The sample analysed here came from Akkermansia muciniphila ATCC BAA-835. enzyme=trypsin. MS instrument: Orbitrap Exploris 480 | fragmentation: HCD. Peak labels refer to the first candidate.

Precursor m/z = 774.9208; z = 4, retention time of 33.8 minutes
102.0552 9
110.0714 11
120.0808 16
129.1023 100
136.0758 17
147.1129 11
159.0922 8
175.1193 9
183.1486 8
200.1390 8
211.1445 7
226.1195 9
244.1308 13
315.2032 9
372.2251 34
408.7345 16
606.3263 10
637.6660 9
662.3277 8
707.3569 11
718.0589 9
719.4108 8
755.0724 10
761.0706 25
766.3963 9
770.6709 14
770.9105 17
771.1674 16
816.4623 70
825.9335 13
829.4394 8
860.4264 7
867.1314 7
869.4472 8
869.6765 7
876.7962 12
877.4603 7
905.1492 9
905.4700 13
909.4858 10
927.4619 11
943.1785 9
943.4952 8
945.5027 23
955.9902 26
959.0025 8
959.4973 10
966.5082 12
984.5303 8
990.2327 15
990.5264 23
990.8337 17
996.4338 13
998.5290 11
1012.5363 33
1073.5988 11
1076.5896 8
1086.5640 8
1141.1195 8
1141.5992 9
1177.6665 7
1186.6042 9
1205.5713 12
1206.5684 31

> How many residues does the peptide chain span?
27 residues.

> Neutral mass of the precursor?
Applying (m/z − 1.00728) × 4 yields 3095.654 Da.

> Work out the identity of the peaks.
102.06,imm E
110.07,imm H
120.08,imm F
129.10,y1-H2O
136.08,imm Y
147.11,y1
183.15,internal PL-CO
200.14,b2
211.14,internal PL
226.12,internal PQ
372.23,y3
408.73,y7++
606.33,y5
637.67,b17+++
718.06,b19+++
719.41,y6
761.07,b20+++
770.67,precursor-NH3++++
816.46,y7
825.93,b15++
905.15,y23+++
945.50,y8
955.99,b17++
966.51,y25+++
1012.54,b18++
1073.60,y9
1076.59,b19++
1086.56,y18++
1141.12,b20++
1177.67,b11
1186.60,y20++

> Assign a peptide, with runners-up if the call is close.
KAALDLLSLHDERGMPYLKEPLSFPQK
Confidence: 99%

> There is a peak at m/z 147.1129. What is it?
Peak m/z 147.1129 -> y1: the last residue (K), charge 1+.

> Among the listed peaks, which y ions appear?
y1, y3, y5, y6, y7, y8, y9, y18, y20, y23 and y25.